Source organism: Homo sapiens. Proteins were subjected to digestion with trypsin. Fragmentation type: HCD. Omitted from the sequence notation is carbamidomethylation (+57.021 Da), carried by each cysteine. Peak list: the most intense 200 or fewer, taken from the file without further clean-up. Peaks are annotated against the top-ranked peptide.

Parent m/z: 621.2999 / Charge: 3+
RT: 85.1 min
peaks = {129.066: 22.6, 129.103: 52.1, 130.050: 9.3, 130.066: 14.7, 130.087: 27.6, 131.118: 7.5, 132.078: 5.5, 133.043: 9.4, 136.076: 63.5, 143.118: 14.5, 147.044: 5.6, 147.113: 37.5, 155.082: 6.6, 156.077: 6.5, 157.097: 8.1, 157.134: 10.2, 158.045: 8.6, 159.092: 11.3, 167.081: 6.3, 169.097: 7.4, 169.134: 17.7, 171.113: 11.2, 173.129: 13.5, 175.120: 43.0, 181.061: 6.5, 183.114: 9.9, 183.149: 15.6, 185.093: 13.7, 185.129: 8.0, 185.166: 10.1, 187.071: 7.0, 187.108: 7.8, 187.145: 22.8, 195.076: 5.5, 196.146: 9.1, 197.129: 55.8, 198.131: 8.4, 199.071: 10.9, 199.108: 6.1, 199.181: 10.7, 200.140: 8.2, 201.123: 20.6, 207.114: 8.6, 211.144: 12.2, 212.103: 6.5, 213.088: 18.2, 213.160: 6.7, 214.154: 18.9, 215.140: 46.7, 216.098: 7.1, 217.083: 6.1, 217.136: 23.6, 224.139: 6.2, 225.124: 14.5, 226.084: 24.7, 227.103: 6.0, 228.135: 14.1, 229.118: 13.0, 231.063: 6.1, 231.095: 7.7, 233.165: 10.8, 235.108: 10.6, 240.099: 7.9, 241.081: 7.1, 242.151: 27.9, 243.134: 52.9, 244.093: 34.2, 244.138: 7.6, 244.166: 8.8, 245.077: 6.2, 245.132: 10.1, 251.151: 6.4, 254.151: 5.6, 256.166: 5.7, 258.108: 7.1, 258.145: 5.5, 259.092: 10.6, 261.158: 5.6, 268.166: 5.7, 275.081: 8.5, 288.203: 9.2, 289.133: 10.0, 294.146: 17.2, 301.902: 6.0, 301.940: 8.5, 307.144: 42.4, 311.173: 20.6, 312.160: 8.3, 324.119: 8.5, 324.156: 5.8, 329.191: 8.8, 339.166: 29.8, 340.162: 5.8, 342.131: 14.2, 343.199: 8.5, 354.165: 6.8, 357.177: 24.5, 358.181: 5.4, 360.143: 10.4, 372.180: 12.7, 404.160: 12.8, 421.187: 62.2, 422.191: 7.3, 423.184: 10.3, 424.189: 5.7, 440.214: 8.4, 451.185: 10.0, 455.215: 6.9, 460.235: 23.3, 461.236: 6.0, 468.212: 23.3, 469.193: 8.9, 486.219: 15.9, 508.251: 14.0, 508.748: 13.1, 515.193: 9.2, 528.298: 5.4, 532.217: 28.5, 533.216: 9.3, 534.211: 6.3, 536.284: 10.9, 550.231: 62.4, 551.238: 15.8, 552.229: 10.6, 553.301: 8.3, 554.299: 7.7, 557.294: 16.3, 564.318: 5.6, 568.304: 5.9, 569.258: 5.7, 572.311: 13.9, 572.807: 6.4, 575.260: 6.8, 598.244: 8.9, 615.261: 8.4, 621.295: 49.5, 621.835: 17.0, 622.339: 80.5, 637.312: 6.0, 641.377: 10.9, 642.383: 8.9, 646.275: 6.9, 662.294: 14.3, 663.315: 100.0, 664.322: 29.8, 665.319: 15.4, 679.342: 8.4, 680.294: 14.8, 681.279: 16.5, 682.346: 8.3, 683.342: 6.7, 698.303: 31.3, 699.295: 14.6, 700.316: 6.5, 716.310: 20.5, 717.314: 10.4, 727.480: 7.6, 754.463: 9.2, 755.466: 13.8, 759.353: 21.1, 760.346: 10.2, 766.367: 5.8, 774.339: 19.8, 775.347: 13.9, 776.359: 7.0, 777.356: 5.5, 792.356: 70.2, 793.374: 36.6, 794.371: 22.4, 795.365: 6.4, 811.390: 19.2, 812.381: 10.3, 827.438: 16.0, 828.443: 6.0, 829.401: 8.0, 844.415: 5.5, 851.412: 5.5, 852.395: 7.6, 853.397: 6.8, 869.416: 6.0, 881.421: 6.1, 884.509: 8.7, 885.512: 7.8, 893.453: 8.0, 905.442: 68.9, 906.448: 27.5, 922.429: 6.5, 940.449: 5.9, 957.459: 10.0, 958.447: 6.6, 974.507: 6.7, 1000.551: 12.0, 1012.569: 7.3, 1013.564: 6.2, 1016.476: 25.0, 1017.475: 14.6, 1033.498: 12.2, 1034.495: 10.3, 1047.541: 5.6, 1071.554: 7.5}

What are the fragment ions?
y1-H2O at 129.103, y1-NH3 at 130.087, imm(C(cam)) at 133.043, y1 at 147.113, TL-CO internal at 187.145, TL-H2O internal at 197.129, TL-H2O internal iso1 at 198.131, NL-CO internal at 200.140, LQ-CO internal at 214.154, TL internal at 215.140, a2 at 216.098, LE-H2O internal at 225.124, b2-H2O at 226.084, NL internal at 228.135, EE-H2O internal at 241.081, LQ internal at 242.151, LE internal at 243.134, b2 at 244.093, LE internal iso1 at 244.138, EE internal at 259.092, NC internal at 275.081, y2-H2O at 289.133, y2 at 307.144, b3-H2O at 339.166, EET-H2O internal at 342.131, TLQ internal at 343.199, LEE-H2O internal at 354.165, b3 at 357.177, b3 iso1 at 358.181, EET internal at 360.143, LEE internal at 372.180, y3-NH3 at 404.160, y3 at 421.187, y3 iso1 at 422.191, b4-H2O at 468.212, b4-NH3 at 469.193, b4 at 486.219, y8-H2O^2 at 508.251, y8-H2O^2 iso1 at 508.748, y4-H2O at 532.217, y4-H2O iso1 at 533.216, y4 at 550.231, y4 iso1 at 551.238, b5 at 615.261, y5 at 663.315, y5 iso1 at 664.322, y5 iso2 at 665.319, b6-H2O at 698.303, b6 at 716.310, b6 iso1 at 717.314, y6 at 792.356, b7-H2O at 811.390, b7 at 829.401, y7 at 905.442, y7 iso1 at 906.448, b8 at 957.459, y8-NH3 at 1016.476, y8-NH3 iso1 at 1017.475, y8 at 1033.498, y8 iso1 at 1034.495

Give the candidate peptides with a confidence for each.
ENLEETLQLEIENCK (confidence 99%)

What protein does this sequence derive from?
Rab GTPase-binding effector protein 1 (RABEP1, Q15276), residues 721 to 735.

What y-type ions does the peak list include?
y1, y2, y3, y4, y5, y6, y7 and y8.

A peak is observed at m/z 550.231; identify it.
m/z 550.231 is labelled y4, which refers to the last 4 residues (ENCK), charge 1+.

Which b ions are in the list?
b2, b3, b4, b5, b6, b7 and b8.